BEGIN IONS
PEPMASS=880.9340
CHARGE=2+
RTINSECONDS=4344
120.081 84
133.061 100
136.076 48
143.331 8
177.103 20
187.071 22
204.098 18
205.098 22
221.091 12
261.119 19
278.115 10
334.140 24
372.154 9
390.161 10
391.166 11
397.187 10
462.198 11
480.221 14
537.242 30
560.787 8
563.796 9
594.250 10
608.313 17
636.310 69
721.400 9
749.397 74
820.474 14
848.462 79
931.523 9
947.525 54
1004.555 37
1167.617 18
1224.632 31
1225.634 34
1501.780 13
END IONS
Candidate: NLDHGVLVVGYGFEGAN (99%)
PTMs: none; Monoisotopic mass: 1759.8529 Da; Precursor mass error: +0.3 ppm; Protein: Cathepsin L2 (CTSV, O60911); Residues: 274-290; Species: Homo sapiens; Residues whose order the peaks leave open: N1-H4
Fragment assignments: 133.061 (y1) | 204.098 (y2) | 261.119 (y3) | 390.161 (y4) | 594.250 (y6) | 480.221 (b4) | 537.242 (b5) | 636.310 (b6) | 749.397 (b7) | 848.462 (b8) | 947.525 (b9) | 1004.555 (b10) | 1167.617 (b11) | 1224.632 (b12) | 187.071 (y2-NH3) | 372.154 (y4-H2O) | 608.313 (a6) | 721.400 (a7) | 177.103 (int. GF-CO) | 205.098 (int. GF) | 221.091 (int. GY) | 278.115 (int. GYG) | 334.140 (int. GFE) | 120.081 (F immonium) | 136.076 (Y immonium) | 1225.634 (b12 isotope)

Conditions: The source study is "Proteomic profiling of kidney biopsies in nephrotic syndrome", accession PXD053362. The sample analysed here came from Homo sapiens. Experimental condition: material: laser-microdissected kidney biopsy tissue (FFPE); clinical group: idiopathic nephrotic syndrome. The protease here was trypsin. Instrument: Orbitrap Exploris 480; fragmentation: HCD.